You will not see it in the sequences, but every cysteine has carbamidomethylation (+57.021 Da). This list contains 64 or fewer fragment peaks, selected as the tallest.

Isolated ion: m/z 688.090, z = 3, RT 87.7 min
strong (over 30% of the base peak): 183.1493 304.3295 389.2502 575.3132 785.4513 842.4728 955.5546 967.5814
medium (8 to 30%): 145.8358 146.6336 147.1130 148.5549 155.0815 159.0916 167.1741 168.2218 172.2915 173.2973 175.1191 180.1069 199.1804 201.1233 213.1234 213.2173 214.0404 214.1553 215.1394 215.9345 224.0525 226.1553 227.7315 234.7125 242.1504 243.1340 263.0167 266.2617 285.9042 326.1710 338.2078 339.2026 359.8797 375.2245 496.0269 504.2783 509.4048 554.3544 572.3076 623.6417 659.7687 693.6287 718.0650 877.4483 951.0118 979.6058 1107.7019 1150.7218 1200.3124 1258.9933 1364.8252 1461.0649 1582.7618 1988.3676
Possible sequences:
1. KPGFIRPVVLLGPIADITR (99%)
Modifications: none; Calculated mass: 2061.2463 Da; Cleavages seen: 9 of 18; Residues the ladder does not order: G3-L10, P13-I14, I17-T18
Fragment assignments: 842.4728 y8; 389.2502 y3; 575.3132 y5; 967.5814 y18^2+; 785.4513 y7; 955.5546 y9; 1107.7019 b10; 175.1191 y1; 504.2783 y4; 554.3544 b10^2+; 226.1553 b2; 339.2026 int(GPIA)

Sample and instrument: Digestion: trypsin. Instrument for these spectra: Q Exactive.